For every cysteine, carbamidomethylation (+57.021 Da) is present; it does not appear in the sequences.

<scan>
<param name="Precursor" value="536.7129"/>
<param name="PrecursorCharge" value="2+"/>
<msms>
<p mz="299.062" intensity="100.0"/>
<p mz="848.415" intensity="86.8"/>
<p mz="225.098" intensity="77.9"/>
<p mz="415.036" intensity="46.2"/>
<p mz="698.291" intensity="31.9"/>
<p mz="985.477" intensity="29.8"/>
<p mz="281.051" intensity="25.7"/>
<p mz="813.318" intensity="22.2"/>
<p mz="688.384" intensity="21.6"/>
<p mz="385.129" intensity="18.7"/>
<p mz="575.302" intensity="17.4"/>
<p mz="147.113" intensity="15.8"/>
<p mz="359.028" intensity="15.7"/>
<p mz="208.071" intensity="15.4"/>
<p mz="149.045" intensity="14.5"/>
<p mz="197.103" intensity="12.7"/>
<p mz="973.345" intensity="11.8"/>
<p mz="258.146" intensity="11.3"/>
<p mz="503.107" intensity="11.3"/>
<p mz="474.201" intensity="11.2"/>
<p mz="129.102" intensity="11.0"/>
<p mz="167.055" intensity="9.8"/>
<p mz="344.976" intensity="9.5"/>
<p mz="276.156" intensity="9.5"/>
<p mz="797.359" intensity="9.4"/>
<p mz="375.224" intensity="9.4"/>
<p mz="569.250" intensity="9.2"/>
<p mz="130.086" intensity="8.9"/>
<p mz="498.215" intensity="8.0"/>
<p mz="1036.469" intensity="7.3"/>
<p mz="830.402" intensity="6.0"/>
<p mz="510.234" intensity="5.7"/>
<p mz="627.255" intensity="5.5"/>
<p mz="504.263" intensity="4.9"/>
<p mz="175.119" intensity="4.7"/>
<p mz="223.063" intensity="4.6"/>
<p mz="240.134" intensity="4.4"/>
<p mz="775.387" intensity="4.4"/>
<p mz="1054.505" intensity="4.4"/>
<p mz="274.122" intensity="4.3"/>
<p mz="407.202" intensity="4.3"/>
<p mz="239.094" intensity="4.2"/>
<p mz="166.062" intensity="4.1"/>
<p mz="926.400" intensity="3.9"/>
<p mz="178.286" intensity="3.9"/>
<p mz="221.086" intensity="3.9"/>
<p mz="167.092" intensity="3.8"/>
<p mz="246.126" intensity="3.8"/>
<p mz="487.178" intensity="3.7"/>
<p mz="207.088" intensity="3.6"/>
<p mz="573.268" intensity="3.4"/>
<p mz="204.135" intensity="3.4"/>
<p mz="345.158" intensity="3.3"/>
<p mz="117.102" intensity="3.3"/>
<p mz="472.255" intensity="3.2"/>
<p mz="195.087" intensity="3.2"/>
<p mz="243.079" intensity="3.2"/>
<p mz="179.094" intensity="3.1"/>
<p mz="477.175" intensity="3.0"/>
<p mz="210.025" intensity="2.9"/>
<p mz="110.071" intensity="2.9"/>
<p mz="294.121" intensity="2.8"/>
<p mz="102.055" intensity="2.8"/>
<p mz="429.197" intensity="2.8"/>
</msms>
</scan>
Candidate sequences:
- VCDACYER: 90%
Calculated mass: 1071.4114 Da | Mass error: -0.1 ppm | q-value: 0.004 | Protein: Pleckstrin homology domain-containing family F member 1 homolog (rush, O76902) | Organism: Drosophila melanogaster
Peak assignments:
175.119: y1
627.255: y4
698.291: y5
813.318: y6
973.345: y7
487.178: y7²⁺
102.055: immonium E

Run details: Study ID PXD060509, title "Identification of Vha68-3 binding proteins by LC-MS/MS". This sample is of Drosophila melanogaster origin. Conditions of this sample: strain: S2 cell line; material: cells; extract: anti-HA immunoprecipitate, in-gel digest. Digestion enzyme: trypsin. The measurements were made on Orbitrap Fusion Lumos. Charge deconvolution was applied to those fragments whose charge was readable.